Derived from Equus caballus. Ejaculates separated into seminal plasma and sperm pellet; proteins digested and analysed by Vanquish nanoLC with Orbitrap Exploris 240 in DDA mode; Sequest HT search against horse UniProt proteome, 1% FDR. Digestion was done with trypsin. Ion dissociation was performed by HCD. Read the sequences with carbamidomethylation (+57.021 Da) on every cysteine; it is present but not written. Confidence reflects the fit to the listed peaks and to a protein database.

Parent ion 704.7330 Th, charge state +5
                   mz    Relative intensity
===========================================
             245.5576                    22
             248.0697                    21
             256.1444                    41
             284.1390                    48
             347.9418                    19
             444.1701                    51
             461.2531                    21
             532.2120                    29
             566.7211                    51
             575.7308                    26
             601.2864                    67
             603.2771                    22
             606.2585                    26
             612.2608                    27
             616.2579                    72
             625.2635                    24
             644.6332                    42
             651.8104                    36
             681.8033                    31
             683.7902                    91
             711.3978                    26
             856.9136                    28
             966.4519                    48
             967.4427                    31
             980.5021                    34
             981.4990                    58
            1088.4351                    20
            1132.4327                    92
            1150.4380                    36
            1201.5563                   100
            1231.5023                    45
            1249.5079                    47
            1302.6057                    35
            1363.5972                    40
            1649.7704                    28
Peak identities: none made
Proposed sequence: not identified